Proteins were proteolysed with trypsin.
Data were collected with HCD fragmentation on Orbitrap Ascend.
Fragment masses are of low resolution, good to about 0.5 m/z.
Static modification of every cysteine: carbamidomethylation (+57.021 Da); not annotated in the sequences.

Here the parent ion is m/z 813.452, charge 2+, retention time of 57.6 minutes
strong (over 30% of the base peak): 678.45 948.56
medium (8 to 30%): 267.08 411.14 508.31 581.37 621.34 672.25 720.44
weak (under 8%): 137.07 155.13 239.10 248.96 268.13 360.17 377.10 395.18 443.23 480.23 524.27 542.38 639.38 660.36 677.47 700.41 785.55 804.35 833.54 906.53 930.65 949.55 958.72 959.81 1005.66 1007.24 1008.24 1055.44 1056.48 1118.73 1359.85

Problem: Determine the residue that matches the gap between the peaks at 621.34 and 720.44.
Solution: The step is 99.10; valine (V) has residue mass 99.07 and matches it.

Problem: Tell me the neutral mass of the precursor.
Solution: Mass (neutral) 1624.889 Da, computed as (m/z − 1.00728) × 2.

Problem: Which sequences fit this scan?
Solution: HEQILVLDPPTDLK[+8.0142]
Assignment confidence: high, 99%

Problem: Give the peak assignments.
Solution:
137.07  y1-H2O+
155.13  y1+
239.10  a2+
267.08  b2+
377.10  b3-H2O+
395.18  b3+
480.23  a4+
508.31  b4+
581.37  y5+
621.34  b5+
660.36  y6-H2O+
678.45  y6+
720.44  b6+
833.54  b7+
906.53  y8+
930.65  b8-H2O+
948.56  b8+
949.55  b8+ isotope
1005.66  y9+
1118.73  y10+
1359.85  y12+

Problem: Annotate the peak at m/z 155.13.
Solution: The peak at m/z 155.13 is the ion y1+, which here means the last residue (K), charge 1+.